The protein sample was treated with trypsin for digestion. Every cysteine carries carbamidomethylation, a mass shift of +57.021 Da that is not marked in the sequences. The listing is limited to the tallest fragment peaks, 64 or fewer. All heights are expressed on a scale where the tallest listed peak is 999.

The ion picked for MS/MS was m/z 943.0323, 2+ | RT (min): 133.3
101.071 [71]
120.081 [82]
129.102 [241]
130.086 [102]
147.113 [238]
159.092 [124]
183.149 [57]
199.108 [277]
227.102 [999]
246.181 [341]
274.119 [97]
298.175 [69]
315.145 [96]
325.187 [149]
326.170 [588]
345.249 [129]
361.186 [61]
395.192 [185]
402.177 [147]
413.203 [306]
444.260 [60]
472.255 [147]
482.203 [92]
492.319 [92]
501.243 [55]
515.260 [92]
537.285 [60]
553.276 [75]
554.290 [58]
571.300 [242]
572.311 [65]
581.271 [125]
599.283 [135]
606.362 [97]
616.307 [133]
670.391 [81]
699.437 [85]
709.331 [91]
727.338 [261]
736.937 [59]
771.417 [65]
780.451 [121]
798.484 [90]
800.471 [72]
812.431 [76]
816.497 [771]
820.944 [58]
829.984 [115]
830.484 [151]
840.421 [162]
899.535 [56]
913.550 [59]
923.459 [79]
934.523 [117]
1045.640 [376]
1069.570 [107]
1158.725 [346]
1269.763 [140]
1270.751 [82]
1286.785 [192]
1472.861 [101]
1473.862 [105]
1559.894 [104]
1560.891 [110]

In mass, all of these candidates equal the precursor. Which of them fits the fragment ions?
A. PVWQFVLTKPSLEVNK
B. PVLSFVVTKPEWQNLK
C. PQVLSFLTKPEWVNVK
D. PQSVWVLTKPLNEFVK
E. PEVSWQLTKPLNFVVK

Option: E; peptide: PEVSWQLTKPLNFVVK.

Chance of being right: 0.99
Explained peaks: 227.10 b2; 816.50 y7; 326.17 b3; 1045.64 y9; 1158.73 y10; 246.18 y2; 413.20 b4; 199.11 a2; 727.34 b6; 129.10 y1-18; 147.11 y1; 1286.79 y11; 395.19 b4-18; 840.42 b7; 830.48 y14^2+i; 325.19 PLN internal; 402.18 SWQ internal; 472.26 PLNF internal; 1269.76 y11-17; 599.28 b5; 345.25 y3; 581.27 b5-18; 159.09 Imm-W; 780.45 y13^2; 934.52 p-17^2; 829.98 y14^2; 1560.89 y13+i; 1069.57 b9; 1473.86 y12+i; 1559.89 y13; 130.09 y1-17; 1472.86 y12; 606.36 y5; 274.12 SW internal; 315.15 WQ internal; 492.32 y4; 515.26 SWQL internal; 709.33 b6-18; 120.08 Imm-F; 670.39 PLNFVV internal; 923.46 b8-18; 812.43 a7; 101.07 Imm-Q; 298.18 a3; 361.19 NFV internal; 736.94 y12^2; 501.24 VSWQ internal